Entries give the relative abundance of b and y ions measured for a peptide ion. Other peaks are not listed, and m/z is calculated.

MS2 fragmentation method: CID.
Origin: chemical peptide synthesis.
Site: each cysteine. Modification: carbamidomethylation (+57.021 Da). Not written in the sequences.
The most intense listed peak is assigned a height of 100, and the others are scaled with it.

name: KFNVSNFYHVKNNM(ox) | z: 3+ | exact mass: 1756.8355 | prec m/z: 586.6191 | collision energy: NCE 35
| idx | m/z (Th) | intensity | Annotation |
| --- | --- | --- | --- |
| 1 | 166.053 | 1 | y1 |
| 2 | 261.621 | 1 | y4(2+) |
| 3 | 276.171 | 1 | b2 |
| 4 | 280.096 | 2 | y2 |
| 5 | 379.684 | 8 | y6(2+) |
| 6 | 394.139 | 3 | y3 |
| 7 | 461.216 | 4 | y7(2+) |
| 8 | 489.282 | 3 | b4 |
| 9 | 522.234 | 14 | y4 |
| 10 | 534.750 | 6 | y8(2+) |
| 11 | 569.277 | 23 | b9(2+) |
| 12 | 576.314 | 3 | b5 |
| 13 | 618.812 | 7 | b10(2+) |
| 14 | 621.302 | 19 | y5 |
| 15 | 635.288 | 13 | y10(2+) |
| 16 | 682.859 | 3 | b11(2+) |
| 17 | 684.822 | 7 | y11(2+) |
| 18 | 690.357 | 6 | b6 |
| 19 | 739.881 | 5 | b12(2+) |
| 20 | 741.843 | 34 | y12(2+) |
| 21 | 758.361 | 16 | y6 |
| 22 | 796.902 | 44 | b13(2+) |
| 23 | 815.378 | 100 | y13(2+) |
| 24 | 837.425 | 10 | b7 |
| 25 | 921.425 | 4 | y7 |
| 26 | 1000.489 | 9 | b8 |
| 27 | 1236.616 | 1 | b10 |

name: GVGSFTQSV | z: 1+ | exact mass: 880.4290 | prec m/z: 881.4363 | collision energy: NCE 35
| idx | m/z (Th) | intensity | Annotation |
| --- | --- | --- | --- |
| 1 | 301.151 | 3 | b4 |
| 2 | 333.177 | 12 | y3 |
| 3 | 434.225 | 38 | y4 |
| 4 | 448.219 | 13 | b5 |
| 5 | 549.267 | 25 | b6 |
| 6 | 581.293 | 26 | y5 |
| 7 | 668.325 | 9 | y6 |
| 8 | 677.325 | 100 | b7 |
| 9 | 725.346 | 69 | y7 |
| 10 | 764.357 | 91 | b8 |

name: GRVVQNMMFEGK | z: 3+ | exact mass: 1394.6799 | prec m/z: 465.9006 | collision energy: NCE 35
| idx | m/z (Th) | intensity | Annotation |
| --- | --- | --- | --- |
| 1 | 204.134 | 4 | y2 |
| 2 | 240.626 | 2 | y4(2+) |
| 3 | 270.666 | 11 | b5(2+) |
| 4 | 306.147 | 8 | y5(2+) |
| 5 | 313.198 | 2 | b3 |
| 6 | 327.688 | 11 | b6(2+) |
| 7 | 333.177 | 5 | y3 |
| 8 | 371.667 | 8 | y6(2+) |
| 9 | 393.208 | 78 | b7(2+) |
| 10 | 412.267 | 12 | b4 |
| 11 | 428.688 | 10 | y7(2+) |
| 12 | 458.728 | 18 | b8(2+) |
| 13 | 480.245 | 56 | y4 |
| 14 | 492.717 | 2 | y8(2+) |
| 15 | 532.262 | 4 | b9(2+) |
| 16 | 540.325 | 8 | b5 |
| 17 | 542.252 | 1 | y9(2+) |
| 18 | 596.784 | 4 | b10(2+) |
| 19 | 611.286 | 100 | y5 |
| 20 | 625.294 | 3 | b11(2+) |
| 21 | 654.368 | 11 | b6 |
| 22 | 669.836 | 2 | y11(2+) |
| 23 | 742.326 | 9 | y6 |
| 24 | 785.409 | 7 | b7 |
| 25 | 856.369 | 8 | y7 |

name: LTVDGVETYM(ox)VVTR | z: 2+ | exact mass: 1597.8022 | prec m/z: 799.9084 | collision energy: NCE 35
| idx | m/z (Th) | intensity | Annotation |
| --- | --- | --- | --- |
| 1 | 276.167 | 9 | y2 |
| 2 | 375.235 | 8 | y3 |
| 3 | 429.234 | 7 | b4 |
| 4 | 474.303 | 9 | y4 |
| 5 | 486.256 | 2 | b5 |
| 6 | 557.284 | 5 | y9(2+) |
| 7 | 585.324 | 9 | b6 |
| 8 | 621.339 | 16 | y5 |
| 9 | 643.308 | 2 | y11(2+) |
| 10 | 692.842 | 20 | y12(2+) |
| 11 | 714.367 | 9 | b7 |
| 12 | 743.366 | 2 | y13(2+) |
| 13 | 784.402 | 25 | y6 |
| 14 | 815.415 | 1 | b8 |
| 15 | 885.450 | 47 | y7 |
| 16 | 978.478 | 2 | b9 |
| 17 | 1014.492 | 100 | y8 |
| 18 | 1113.561 | 10 | y9 |
| 19 | 1125.513 | 3 | b10 |
| 20 | 1170.582 | 25 | y10 |
| 21 | 1224.582 | 4 | b11 |
| 22 | 1285.609 | 19 | y11 |
| 23 | 1323.650 | 7 | b12 |
| 24 | 1384.678 | 4 | y12 |
| 25 | 1424.698 | 2 | b13 |

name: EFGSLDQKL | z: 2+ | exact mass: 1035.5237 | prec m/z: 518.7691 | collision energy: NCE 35
| idx | m/z (Th) | intensity | Annotation |
| --- | --- | --- | --- |
| 1 | 260.197 | 31 | y2 |
| 2 | 277.118 | 9 | b2 |
| 3 | 308.687 | 2 | y5(2+) |
| 4 | 334.140 | 2 | b3 |
| 5 | 352.203 | 2 | y6(2+) |
| 6 | 380.714 | 22 | y7(2+) |
| 7 | 388.255 | 38 | y3 |
| 8 | 421.172 | 3 | b4 |
| 9 | 453.222 | 29 | b8(2+) |
| 10 | 454.248 | 8 | y8(2+) |
| 11 | 503.282 | 100 | y4 |
| 12 | 534.256 | 4 | b5 |
| 13 | 616.366 | 53 | y5 |
| 14 | 649.283 | 13 | b6 |
| 15 | 703.398 | 15 | y6 |
| 16 | 760.420 | 59 | y7 |
| 17 | 777.341 | 6 | b7 |
| 18 | 905.436 | 7 | b8 |

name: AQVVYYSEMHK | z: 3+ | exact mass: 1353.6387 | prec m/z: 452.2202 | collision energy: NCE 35
| idx | m/z (Th) | intensity | Annotation |
| --- | --- | --- | --- |
| 1 | 200.103 | 10 | b2 |
| 2 | 299.171 | 3 | b3 |
| 3 | 479.210 | 3 | y7(2+) |
| 4 | 528.745 | 14 | y8(2+) |
| 5 | 544.255 | 1 | y4 |
| 6 | 578.279 | 100 | y9(2+) |
| 7 | 631.287 | 2 | y5 |
| 8 | 642.308 | 3 | y10(2+) |
| 9 | 794.350 | 1 | y6 |
| 10 | 957.413 | 2 | y7 |

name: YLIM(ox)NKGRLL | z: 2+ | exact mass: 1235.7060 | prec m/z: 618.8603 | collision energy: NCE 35
| idx | m/z (Th) | intensity | Annotation |
| --- | --- | --- | --- |
| 1 | 277.155 | 36 | b2 |
| 2 | 390.239 | 21 | b3 |
| 3 | 401.287 | 14 | y3 |
| 4 | 424.245 | 29 | y7(2+) |
| 5 | 458.309 | 57 | y4 |
| 6 | 480.787 | 100 | y8(2+) |
| 7 | 496.771 | 64 | b8(2+) |
| 8 | 537.274 | 36 | b4 |
| 9 | 553.313 | 100 | b9(2+) |
| 10 | 700.446 | 43 | y6 |
| 11 | 847.482 | 43 | y7 |
| 12 | 960.566 | 29 | y8 |

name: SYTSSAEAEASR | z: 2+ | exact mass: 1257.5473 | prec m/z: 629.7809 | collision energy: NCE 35
| idx | m/z (Th) | intensity | Annotation |
| --- | --- | --- | --- |
| 1 | 251.103 | 22 | b2 |
| 2 | 262.151 | 16 | y2 |
| 3 | 331.659 | 7 | y6(2+) |
| 4 | 333.188 | 33 | y3 |
| 5 | 352.150 | 27 | b3 |
| 6 | 367.177 | 2 | y7(2+) |
| 7 | 410.693 | 2 | y8(2+) |
| 8 | 439.182 | 5 | b4 |
| 9 | 454.209 | 5 | y9(2+) |
| 10 | 462.231 | 42 | y4 |
| 11 | 504.733 | 56 | y10(2+) |
| 12 | 526.214 | 12 | b5 |
| 13 | 533.268 | 63 | y5 |
| 14 | 586.265 | 9 | y11(2+) |
| 15 | 597.251 | 42 | b6 |
| 16 | 662.310 | 81 | y6 |
| 17 | 726.294 | 17 | b7 |
| 18 | 733.348 | 72 | y7 |
| 19 | 797.331 | 16 | b8 |
| 20 | 820.380 | 51 | y8 |
| 21 | 907.412 | 72 | y9 |
| 22 | 926.374 | 21 | b9 |
| 23 | 997.411 | 17 | b10 |
| 24 | 1008.459 | 100 | y10 |
| 25 | 1084.443 | 12 | b11 |

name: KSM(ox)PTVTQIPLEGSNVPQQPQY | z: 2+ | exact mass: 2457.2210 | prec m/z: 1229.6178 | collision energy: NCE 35
| idx | m/z (Th) | intensity | Annotation |
| --- | --- | --- | --- |
| 1 | 407.193 | 18 | y3 |
| 2 | 535.251 | 5 | y4 |
| 3 | 561.270 | 1 | b5 |
| 4 | 660.339 | 7 | b6 |
| 5 | 743.385 | 9 | b14(2+) |
| 6 | 760.362 | 100 | y6 |
| 7 | 761.386 | 40 | b7 |
| 8 | 859.431 | 9 | y7 |
| 9 | 889.445 | 7 | b8 |
| 10 | 973.474 | 2 | y8 |
| 11 | 1002.529 | 89 | b9 |
| 12 | 1026.525 | 12 | b19(2+) |
| 13 | 1060.506 | 2 | y9 |
| 14 | 1099.582 | 2 | b10 |
| 15 | 1117.527 | 13 | y10 |
| 16 | 1139.081 | 11 | b21(2+) |
| 17 | 1212.666 | 7 | b11 |
| 18 | 1246.570 | 2 | y11 |
| 19 | 1341.708 | 18 | b12 |
| 20 | 1398.730 | 3 | b13 |
| 21 | 1456.707 | 90 | y13 |
| 22 | 1485.762 | 4 | b14 |
| 23 | 1569.791 | 8 | y14 |
| 24 | 1599.805 | 7 | b15 |
| 25 | 1697.849 | 2 | y15 |
| 26 | 1698.873 | 96 | b16 |
| 27 | 1798.897 | 7 | y16 |
| 28 | 1923.984 | 5 | b18 |

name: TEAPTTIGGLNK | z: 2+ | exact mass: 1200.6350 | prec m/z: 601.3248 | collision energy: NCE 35
| idx | m/z (Th) | intensity | Annotation |
| --- | --- | --- | --- |
| 1 | 231.098 | 42 | b2 |
| 2 | 261.156 | 3 | y2 |
| 3 | 302.135 | 32 | b3 |
| 4 | 399.187 | 1 | b4 |
| 5 | 431.261 | 5 | y4 |
| 6 | 450.761 | 31 | y9(2+) |
| 7 | 486.280 | 88 | y10(2+) |
| 8 | 488.283 | 30 | y5 |
| 9 | 500.235 | 2 | b5 |
| 10 | 550.801 | 1 | y11(2+) |
| 11 | 702.414 | 6 | y7 |
| 12 | 714.367 | 12 | b7 |
| 13 | 771.388 | 2 | b8 |
| 14 | 803.462 | 5 | y8 |
| 15 | 900.515 | 100 | y9 |
| 16 | 941.494 | 3 | b10 |
| 17 | 971.552 | 68 | y10 |
| 18 | 1055.537 | 2 | b11 |

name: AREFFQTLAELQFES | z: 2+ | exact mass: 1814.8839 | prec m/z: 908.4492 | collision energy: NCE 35
| idx | m/z (Th) | intensity | Annotation |
| --- | --- | --- | --- |
| 1 | 357.188 | 2 | b3 |
| 2 | 382.161 | 16 | y3 |
| 3 | 504.257 | 8 | b4 |
| 4 | 510.219 | 21 | y4 |
| 5 | 597.301 | 8 | b10(2+) |
| 6 | 623.304 | 27 | y5 |
| 7 | 651.325 | 14 | b5 |
| 8 | 653.843 | 12 | b11(2+) |
| 9 | 717.872 | 16 | b12(2+) |
| 10 | 752.346 | 21 | y6 |
| 11 | 779.383 | 26 | b6 |
| 12 | 791.407 | 72 | b13(2+) |
| 13 | 823.383 | 38 | y7 |
| 14 | 855.928 | 100 | b14(2+) |
| 15 | 872.931 | 3 | y14(2+) |
| 16 | 880.431 | 32 | b7 |
| 17 | 936.467 | 8 | y8 |
| 18 | 993.515 | 69 | b8 |
| 19 | 1037.515 | 14 | y9 |
| 20 | 1064.552 | 61 | b9 |
| 21 | 1165.573 | 9 | y10 |
| 22 | 1193.595 | 67 | b10 |
| 23 | 1306.679 | 68 | b11 |
| 24 | 1312.642 | 4 | y11 |
| 25 | 1434.738 | 54 | b12 |
| 26 | 1581.806 | 4 | b13 |
| 27 | 1588.753 | 1 | y13 |

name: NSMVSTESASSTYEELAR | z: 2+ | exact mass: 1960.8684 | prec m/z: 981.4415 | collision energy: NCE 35
| idx | m/z (Th) | intensity | Annotation |
| --- | --- | --- | --- |
| 1 | 333.123 | 12 | b3 |
| 2 | 359.240 | 6 | y3 |
| 3 | 432.191 | 15 | b4 |
| 4 | 488.283 | 12 | y4 |
| 5 | 519.223 | 4 | b5 |
| 6 | 617.325 | 23 | y5 |
| 7 | 620.271 | 2 | b6 |
| 8 | 722.334 | 2 | y13(2+) |
| 9 | 749.313 | 13 | b7 |
| 10 | 780.389 | 29 | y6 |
| 11 | 815.384 | 5 | y15(2+) |
| 12 | 836.345 | 11 | b8 |
| 13 | 881.436 | 49 | y7 |
| 14 | 907.383 | 17 | b9 |
| 15 | 924.420 | 4 | y17(2+) |
| 16 | 968.468 | 50 | y8 |
| 17 | 994.415 | 8 | b10 |
| 18 | 1055.500 | 100 | y9 |
| 19 | 1081.447 | 3 | b11 |
| 20 | 1126.537 | 45 | y10 |
| 21 | 1182.494 | 4 | b12 |
| 22 | 1213.570 | 84 | y11 |
| 23 | 1342.612 | 29 | y12 |
| 24 | 1345.558 | 5 | b13 |
| 25 | 1443.660 | 17 | y13 |
| 26 | 1474.600 | 9 | b14 |
| 27 | 1530.692 | 70 | y14 |
| 28 | 1603.643 | 8 | b15 |
| 29 | 1629.760 | 12 | y15 |
| 30 | 1716.727 | 6 | b16 |
| 31 | 1787.764 | 9 | b17 |

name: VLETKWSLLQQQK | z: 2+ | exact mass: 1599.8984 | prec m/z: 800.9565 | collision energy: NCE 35
| idx | m/z (Th) | intensity | Annotation |
| --- | --- | --- | --- |
| 1 | 275.171 | 3 | y2 |
| 2 | 342.202 | 5 | b3 |
| 3 | 403.230 | 5 | y3 |
| 4 | 422.748 | 1 | y7(2+) |
| 5 | 443.250 | 11 | b4 |
| 6 | 515.788 | 1 | y8(2+) |
| 7 | 531.289 | 15 | y4 |
| 8 | 571.345 | 9 | b5 |
| 9 | 579.835 | 6 | y9(2+) |
| 10 | 599.845 | 4 | b10(2+) |
| 11 | 630.359 | 26 | y10(2+) |
| 12 | 644.373 | 26 | y5 |
| 13 | 663.874 | 2 | b11(2+) |
| 14 | 694.880 | 19 | y11(2+) |
| 15 | 727.904 | 4 | b12(2+) |
| 16 | 751.422 | 13 | y12(2+) |
| 17 | 757.424 | 47 | b6 |
| 18 | 844.489 | 56 | y7 |
| 19 | 957.540 | 11 | b8 |
| 20 | 1030.568 | 100 | y8 |
| 21 | 1070.625 | 20 | b9 |
| 22 | 1158.663 | 14 | y9 |
| 23 | 1198.683 | 11 | b10 |
| 24 | 1259.711 | 11 | y10 |
| 25 | 1326.742 | 6 | b11 |
| 26 | 1388.753 | 5 | y11 |
| 27 | 1454.800 | 3 | b12 |